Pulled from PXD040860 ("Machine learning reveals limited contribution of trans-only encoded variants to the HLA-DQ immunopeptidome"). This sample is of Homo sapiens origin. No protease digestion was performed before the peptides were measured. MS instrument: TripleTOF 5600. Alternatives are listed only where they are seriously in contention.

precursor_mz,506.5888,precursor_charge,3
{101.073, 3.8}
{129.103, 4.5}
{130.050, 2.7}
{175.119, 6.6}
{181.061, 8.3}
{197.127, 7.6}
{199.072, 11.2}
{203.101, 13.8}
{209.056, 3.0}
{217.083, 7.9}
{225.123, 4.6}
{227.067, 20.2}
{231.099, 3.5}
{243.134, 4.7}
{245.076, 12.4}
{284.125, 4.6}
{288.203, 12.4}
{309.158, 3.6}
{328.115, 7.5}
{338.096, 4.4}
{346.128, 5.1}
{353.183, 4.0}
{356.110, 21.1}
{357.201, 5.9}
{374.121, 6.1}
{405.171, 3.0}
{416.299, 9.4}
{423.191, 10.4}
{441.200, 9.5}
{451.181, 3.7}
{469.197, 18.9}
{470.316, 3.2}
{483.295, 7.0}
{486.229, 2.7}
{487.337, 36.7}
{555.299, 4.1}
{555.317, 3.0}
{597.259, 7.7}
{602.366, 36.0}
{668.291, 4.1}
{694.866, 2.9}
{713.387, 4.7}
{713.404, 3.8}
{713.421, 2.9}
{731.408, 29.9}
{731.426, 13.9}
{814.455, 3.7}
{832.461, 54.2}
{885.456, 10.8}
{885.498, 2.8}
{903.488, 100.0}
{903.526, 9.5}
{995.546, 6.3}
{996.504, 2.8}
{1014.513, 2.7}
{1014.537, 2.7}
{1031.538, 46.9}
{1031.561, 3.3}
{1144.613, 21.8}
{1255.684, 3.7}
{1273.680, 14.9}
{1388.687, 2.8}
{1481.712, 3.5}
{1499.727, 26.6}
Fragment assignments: {"101.073": "Q immonium", "175.119": "y1", "203.101": "internal TE-CO", "217.083": "a2", "225.123": "internal EL-H2O", "227.067": "b2-H2O", "231.099": "internal TE", "243.134": "internal EL", "245.076": "b2", "288.203": "y2", "346.128": "a3", "356.110": "b3-H2O", "357.201": "y6-H2O^2", "374.121": "b3", "416.299": "y3", "469.197": "b4-H2O", "470.316": "y4-NH3", "487.337": "y4", "597.259": "b5-H2O", "602.366": "y5", "668.291": "b6-H2O", "694.866": "y12^2", "713.387": "y6-H2O", "731.408": "y6", "814.455": "y7-H2O", "832.461": "y7", "885.498": "y8-H2O", "903.488": "y8", "1014.513": "y9-NH3", "1031.538": "y9", "1144.613": "y10", "1255.684": "y11-H2O", "1273.680": "y11", "1388.687": "y12"}
Match: EDELQATEDAKLR
Match probability: 99%
Mods: none; Error: +5.0 ppm; Explained intensity: 74%; Backbone bonds with an ion: 12 of 12; Measured neutral mass: 1516.745 Da